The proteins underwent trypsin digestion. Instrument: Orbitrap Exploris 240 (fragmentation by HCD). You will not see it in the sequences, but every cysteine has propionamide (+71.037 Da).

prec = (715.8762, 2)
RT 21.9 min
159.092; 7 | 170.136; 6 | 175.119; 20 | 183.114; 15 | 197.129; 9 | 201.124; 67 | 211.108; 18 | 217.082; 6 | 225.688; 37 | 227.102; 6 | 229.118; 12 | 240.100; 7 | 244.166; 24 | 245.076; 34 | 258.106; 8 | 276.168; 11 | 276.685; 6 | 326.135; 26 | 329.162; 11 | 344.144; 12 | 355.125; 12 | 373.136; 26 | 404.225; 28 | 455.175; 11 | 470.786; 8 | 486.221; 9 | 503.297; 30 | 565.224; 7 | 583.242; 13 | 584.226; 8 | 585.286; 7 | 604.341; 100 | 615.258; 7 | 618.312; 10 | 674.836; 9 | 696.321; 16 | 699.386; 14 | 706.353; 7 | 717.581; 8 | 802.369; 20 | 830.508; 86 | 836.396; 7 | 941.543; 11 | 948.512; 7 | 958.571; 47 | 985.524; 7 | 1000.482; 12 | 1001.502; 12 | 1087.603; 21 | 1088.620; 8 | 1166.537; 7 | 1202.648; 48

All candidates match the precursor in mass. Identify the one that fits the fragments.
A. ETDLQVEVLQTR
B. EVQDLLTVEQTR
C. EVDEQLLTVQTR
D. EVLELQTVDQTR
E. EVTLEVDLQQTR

C (EVDEQLLTVQTR). Matched b and y ions stand at 3 for A, 6 for B, 11 for C, 6 for D and 5 for E.

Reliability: near certain
Labelled peaks:
y1	175.119
a2	201.124
b2-H2O	211.108
DE-CO internal	217.082
b2	229.118
DE internal	245.076
EQ internal	258.106
y2	276.168
b3-H2O	326.135
b3	344.144
DEQ-H2O internal	355.125
DEQ internal	373.136
y3	404.225
b4-H2O	455.175
y8-H2O²⁺	470.786
DEQL internal	486.221
y4	503.297
b5-H2O	583.242
b5-NH3	584.226
y5	604.341
b6-H2O	696.321
y7	830.508
y8-NH3	941.543
y8	958.571
y9	1087.603
y10	1202.648